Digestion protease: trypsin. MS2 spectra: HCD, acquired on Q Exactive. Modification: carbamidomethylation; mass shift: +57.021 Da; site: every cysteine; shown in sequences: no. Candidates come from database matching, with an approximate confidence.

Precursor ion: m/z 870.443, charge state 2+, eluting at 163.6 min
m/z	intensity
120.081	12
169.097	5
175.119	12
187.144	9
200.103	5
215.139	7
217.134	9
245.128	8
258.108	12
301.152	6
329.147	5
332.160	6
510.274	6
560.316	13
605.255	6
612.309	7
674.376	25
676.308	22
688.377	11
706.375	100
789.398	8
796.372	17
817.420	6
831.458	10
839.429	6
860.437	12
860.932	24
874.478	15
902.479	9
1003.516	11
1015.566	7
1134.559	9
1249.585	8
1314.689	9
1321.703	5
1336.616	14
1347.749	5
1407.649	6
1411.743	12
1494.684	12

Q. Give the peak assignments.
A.
- 706.375: y(12)++
- 674.376: y(12)-CH4SO++
- 676.308: y(5)
- 175.119: y(1)
- 258.108: b(3)
- 1411.743: y(12)
- 902.479: y(7)
- 1314.689: y(11)
- 789.398: y(6)
- 612.309: y(5)-CH4SO
- 1015.566: y(8)
- 510.274: int. PPAMI
- 301.152: a(4)
- 329.147: b(4)
- 1347.749: y(12)-CH4SO

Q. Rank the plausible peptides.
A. AEGAPPAMILLPEQM(ox)R 99%

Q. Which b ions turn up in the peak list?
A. b3 and b4.

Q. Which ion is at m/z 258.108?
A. It is b(3) at m/z 258.108: the first 3 residues (AEG), charge 1+.

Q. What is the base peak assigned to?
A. The ion y(12)++ gives the peak at m/z 706.375; it corresponds to the last 12 residues (PPAMILLPEQMR), charge 2+.

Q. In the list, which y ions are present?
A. y1, y5, y6, y7, y8, y11 and y12.